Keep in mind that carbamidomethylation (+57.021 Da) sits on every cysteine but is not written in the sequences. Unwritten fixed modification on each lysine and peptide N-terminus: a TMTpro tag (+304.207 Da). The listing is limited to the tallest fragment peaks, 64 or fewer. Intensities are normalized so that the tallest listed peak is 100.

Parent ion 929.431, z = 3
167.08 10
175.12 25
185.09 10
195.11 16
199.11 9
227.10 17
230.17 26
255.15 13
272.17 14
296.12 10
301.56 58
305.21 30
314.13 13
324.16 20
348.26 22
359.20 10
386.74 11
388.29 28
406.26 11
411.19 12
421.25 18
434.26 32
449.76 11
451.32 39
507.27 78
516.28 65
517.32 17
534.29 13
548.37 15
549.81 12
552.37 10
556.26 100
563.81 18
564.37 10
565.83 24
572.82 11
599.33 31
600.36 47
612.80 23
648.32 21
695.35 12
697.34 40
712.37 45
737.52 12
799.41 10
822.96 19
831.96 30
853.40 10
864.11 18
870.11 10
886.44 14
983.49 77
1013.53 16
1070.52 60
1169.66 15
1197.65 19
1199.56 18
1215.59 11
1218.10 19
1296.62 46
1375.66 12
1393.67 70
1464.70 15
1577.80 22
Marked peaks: y1 +R = 175.12, y2 +P = 272.17, y3 +S = 359.20, y7 = 712.37, y8 +S = 799.41, y9 +S = 886.44, y10 +P = 983.49, y11 +S = 1070.52, y12 +E = 1199.56, y13 +P = 1296.62, y14 +P = 1393.67, y14^2 = 697.34, y15 +A = 1464.70, y16 +L = 1577.80, b1 +E = 434.26, y2-NH3 = 255.15, y7-NH3 = 695.35, y14-H2O = 1375.66, b4-H3PO4^2 = 386.74, b7-H3PO4^2 = 556.26, b8-H3PO4^2 = 612.80, b9-H3PO4^2 = 648.32, a1 = 406.26, SP-H2O internal = 167.08, SP internal = 185.09, PP internal = 195.11, PE-CO internal = 199.11, PE internal = 227.10, PES-H2O internal = 296.12, PES internal = 314.13, PPE internal = 324.16, PPES internal = 411.19, whole tag = 305.21
Candidate sequences:
1) ELS(+79.97)RS(+79.97)GDLAPPESPSSPGQASPR (0.99)
Modified residues: phosphorylation on S3 and phosphorylation on S5 | Formula: C104[13C]7H183N31[15N]2O46P2 | Matched intensity: 54% | Cleavages seen: 14 of 22 | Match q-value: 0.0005 | Protein: Spermatogenesis-associated protein 2-like protein (Spata2l, Q8BNN1) | Protein positions: 314-336 | Organism: Mus musculus | Neutral mass: 2785.271 Da

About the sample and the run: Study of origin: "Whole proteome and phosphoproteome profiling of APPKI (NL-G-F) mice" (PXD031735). The sample originates from Mus musculus. Experimental condition: material: brain. Proteolytic enzyme: trypsin. Fragment spectra were generated by HCD and measured on Q Exactive HF.